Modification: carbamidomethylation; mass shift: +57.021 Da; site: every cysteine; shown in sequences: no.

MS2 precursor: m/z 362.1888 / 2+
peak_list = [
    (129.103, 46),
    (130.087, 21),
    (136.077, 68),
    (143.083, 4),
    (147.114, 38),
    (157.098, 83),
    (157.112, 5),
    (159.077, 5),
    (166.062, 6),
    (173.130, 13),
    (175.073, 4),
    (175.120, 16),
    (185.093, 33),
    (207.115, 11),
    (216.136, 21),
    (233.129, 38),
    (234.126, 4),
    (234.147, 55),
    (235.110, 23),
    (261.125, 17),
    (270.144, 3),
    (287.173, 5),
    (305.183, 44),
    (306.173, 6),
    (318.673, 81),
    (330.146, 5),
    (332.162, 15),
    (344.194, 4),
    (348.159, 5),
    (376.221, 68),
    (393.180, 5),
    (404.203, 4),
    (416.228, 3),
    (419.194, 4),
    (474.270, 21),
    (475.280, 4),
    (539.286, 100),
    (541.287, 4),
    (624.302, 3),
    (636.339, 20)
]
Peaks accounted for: y1-H2O at 129.103, y1-NH3 at 130.087, imm(Y) at 136.077, int. AA at 143.083, y1 at 147.114, a2 at 157.098, int. AS at 159.077, b2 at 185.093, int. YA-CO at 207.115, y2-H2O at 216.136, int. PY-CO at 233.129, y2 at 234.147, int. YA at 235.110, int. PY at 261.125, y5²⁺ at 270.144, y3-H2O at 287.173, y3 at 305.183, y6²⁺ at 318.673, b3-H2O at 330.146, int. PYA at 332.162, b3 at 348.159, y4 at 376.221, int. YAAS at 393.180, b4 at 419.194, y5 at 539.286, y6 at 636.339
Interpretation: SPYAASK (confident, 99%)
Elemental formula: C32H50N8O11 | Theoretical neutral mass: 722.3599 Da | Mass error: +4.3 ppm | Explained intensity: 89% | Observed mass: 722.363 Da

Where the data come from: This one is from Arabidopsis thaliana. Soluble protein extracts from 6-day-old seedlings grown on plates with or without the plastid translation inhibitor lincomycin were analysed by DDA proteomics to find chloroplast transit peptide fragments. Wild type and gun1 mutants were compared; the runs here are wild type (Col-0) only. Sample conditions: strain: Col-0; genotype: wild type; material: seedlings (cotyledons); treatment: lincomycin; time: 6 days after sowing; extract: soluble protein fraction. Protease used: trypsin. Data were collected on Q Exactive.